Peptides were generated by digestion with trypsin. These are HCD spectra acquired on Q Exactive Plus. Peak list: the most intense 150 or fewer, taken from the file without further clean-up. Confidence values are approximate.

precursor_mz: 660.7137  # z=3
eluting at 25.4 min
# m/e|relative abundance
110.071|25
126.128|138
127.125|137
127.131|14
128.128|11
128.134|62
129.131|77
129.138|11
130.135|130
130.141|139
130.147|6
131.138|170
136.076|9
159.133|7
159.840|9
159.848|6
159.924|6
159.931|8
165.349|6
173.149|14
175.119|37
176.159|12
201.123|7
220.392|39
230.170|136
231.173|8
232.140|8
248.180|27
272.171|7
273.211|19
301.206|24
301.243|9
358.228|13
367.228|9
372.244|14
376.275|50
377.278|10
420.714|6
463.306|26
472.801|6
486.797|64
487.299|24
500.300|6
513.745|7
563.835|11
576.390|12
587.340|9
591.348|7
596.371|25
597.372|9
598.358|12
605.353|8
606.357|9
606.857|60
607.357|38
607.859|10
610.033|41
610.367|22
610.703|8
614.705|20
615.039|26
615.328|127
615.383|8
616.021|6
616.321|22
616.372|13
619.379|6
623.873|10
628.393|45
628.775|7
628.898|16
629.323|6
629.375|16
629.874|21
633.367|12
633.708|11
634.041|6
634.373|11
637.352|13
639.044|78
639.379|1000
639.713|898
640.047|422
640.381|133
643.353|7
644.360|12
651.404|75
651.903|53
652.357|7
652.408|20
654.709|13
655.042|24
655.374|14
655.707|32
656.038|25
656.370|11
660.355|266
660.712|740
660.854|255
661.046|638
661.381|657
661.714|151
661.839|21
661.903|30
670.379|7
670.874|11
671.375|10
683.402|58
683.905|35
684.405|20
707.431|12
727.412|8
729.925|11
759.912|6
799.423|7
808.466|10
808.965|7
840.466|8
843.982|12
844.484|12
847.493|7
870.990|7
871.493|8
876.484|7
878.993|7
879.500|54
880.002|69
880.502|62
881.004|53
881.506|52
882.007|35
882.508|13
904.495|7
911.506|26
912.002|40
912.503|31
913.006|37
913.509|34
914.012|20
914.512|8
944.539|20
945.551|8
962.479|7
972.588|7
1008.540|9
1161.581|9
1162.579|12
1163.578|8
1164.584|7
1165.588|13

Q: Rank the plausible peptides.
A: [+229.1629]-AAQDK[+229.1629]PGM[+15.9949]MLSK[+229.1629]
Probability correct: 98%

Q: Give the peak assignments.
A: 376.275 = y1, 463.306 = y2, 576.390 = y3, 707.431 = y4, 1008.540 = y7, 683.402 = y8++, 840.466 = y11++, 301.206 = b1, 372.244 = b2, 500.300 = b3, 615.328 = b4, 972.588 = b5, 486.797 = b5++, 563.835 = b7++, 637.352 = b8++, 847.493 = y6-CH4SO, 944.539 = y7-CH4SO, 651.404 = y8-CH4SO++, 808.466 = y11-CH4SO++, 273.211 = a1, 639.379 = parent-CH4SO+++, 654.709 = parent-H2O+++, 655.042 = parent-NH3+++, 660.712 = parent+++, 230.170 = intact tag, 126.128 = reporter, 127.125 = reporter, 127.131 = reporter, 128.128 = reporter, 128.134 = reporter, 129.131 = reporter, 129.138 = reporter, 130.135 = reporter, 130.141 = reporter, 130.147 = reporter, 131.138 = reporter, 231.173 = intact tag isotope, 377.278 = y1 isotope, 487.299 = b5++ isotope, 639.713 = parent-CH4SO+++ isotope, 640.047 = parent-CH4SO+++ 2nd isotope, 640.381 = parent-CH4SO+++ 3rd isotope, 651.903 = y8-CH4SO++ isotope, 652.408 = y8-CH4SO++ 2nd isotope, 655.374 = parent-NH3+++ isotope, 655.707 = parent-NH3+++ 2nd isotope, 656.038 = parent-NH3+++ 3rd isotope, 661.046 = parent+++ isotope, 661.381 = parent+++ 2nd isotope, 661.714 = parent+++ 3rd isotope, 683.905 = y8++ isotope, 684.405 = y8++ 2nd isotope, 808.965 = y11-CH4SO++ isotope, 945.551 = y7-CH4SO isotope

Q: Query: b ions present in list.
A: b1, b2, b3, b4, b5, b7 and b8.

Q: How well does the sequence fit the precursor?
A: m/z (calc) = 660.7124; error = +2.0 ppm.